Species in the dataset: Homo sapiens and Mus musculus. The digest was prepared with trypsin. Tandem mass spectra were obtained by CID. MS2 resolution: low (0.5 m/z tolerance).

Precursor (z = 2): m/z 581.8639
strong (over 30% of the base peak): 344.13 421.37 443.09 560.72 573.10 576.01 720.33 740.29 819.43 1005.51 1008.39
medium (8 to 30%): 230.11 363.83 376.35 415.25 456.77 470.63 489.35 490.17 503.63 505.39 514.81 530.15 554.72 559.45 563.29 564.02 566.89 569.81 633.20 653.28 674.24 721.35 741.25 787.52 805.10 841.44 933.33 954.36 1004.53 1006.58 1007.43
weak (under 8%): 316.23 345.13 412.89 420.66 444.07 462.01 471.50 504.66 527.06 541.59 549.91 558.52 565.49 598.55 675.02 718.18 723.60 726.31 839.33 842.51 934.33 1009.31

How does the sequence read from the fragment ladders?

Neutral mass 1161.713 Da (precursor m/z 581.8639, 2+).

y ladder (C-terminus first), start = water + proton (19.018):
y1 376.35: +357.33 = K(+229.16)
y2 489.35: +113.00 = L/I
y3 576.01: +86.66 = S
y4 633.20: +57.19 = G
y5 720.33: +87.13 = S
y6 819.43: +99.10 = V
Subtracting the last y ion from MH+: 343.29 = N with the terminal +229.16

b series from the N-terminal end, starting value H+ (1.007):
b1 344.13: +343.12 = N with the terminal +229.16
b2 443.09: +98.96 = V
b3 530.15: +87.06 = S
b5 674.24: +144.09 = maybe G + S; order not shown
b6 787.52: +113.28 = L/I
From the final b ion to the whole peptide (MH+ minus water): 357.19 = K(+229.16)

matched_peptide = (+229.16)-NVSGSLK(+229.16); calculated_mass = 1161.712 Da. The masses do not tell L from I, so that choice is not read from the ladders.

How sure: almost certain
Marked peaks:
573.10	precursor-H2O++
720.33	y5
443.09	b2
344.13	b1
576.01	y3
819.43	y6
376.35	y1
415.25	a2
633.20	y4
721.35	y5 M+1
530.15	b3
787.52	b6
489.35	y2
674.24	b5
444.07	b2 M+1
316.23	a1